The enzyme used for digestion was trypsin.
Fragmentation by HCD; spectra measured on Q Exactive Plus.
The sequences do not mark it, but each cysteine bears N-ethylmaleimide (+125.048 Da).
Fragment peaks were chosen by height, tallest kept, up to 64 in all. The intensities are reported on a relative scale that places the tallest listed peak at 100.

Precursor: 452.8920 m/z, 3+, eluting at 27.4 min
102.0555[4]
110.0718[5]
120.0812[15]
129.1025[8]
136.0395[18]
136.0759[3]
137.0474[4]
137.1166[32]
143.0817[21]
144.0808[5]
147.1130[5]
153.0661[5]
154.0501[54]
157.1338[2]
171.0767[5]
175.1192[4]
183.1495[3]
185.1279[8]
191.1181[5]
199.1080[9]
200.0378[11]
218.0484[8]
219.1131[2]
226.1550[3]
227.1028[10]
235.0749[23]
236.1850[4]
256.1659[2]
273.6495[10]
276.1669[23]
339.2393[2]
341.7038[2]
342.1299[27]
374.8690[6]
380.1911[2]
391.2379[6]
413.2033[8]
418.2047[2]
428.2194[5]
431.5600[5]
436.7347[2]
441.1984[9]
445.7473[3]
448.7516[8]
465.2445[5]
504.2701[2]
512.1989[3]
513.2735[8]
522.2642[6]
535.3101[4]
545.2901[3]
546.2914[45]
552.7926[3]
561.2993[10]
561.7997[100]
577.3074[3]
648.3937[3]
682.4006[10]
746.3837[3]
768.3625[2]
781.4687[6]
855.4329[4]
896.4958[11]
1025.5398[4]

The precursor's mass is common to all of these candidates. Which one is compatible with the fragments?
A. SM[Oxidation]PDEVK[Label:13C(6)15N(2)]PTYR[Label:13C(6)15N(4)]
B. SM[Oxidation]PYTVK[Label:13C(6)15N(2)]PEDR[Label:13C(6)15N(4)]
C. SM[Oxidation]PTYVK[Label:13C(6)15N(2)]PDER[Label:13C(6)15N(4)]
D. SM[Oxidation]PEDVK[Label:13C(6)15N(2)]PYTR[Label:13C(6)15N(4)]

Selected: D, SM[Oxidation]PEDVK[Label:13C(6)15N(2)]PYTR[Label:13C(6)15N(4)].

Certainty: 99%
What each peak is: immonium E = 102.0555, immonium Y = 136.0759, b2-64 = 171.0767, y1 = 185.1279, b2 = 235.0749, y4(2+) = 273.6495, y5(2+) = 341.7038, int. PED = 342.1299, y9(3+) = 374.8690, y6(2+) = 391.2379, precursor-64(3+) = 431.5600, int. PEDV = 441.1984, y7(2+) = 448.7516, y8-18(2+) = 504.2701, b5-64 = 512.1989, y8(2+) = 513.2735, y4 = 546.2914, y9-18(2+) = 552.7926, y9(2+) = 561.7997, int. PEDVK[Label:13C(6)15N(2)] = 577.3074, y5 = 682.4006, y6 = 781.4687, y7 = 896.4958, y8 = 1025.5398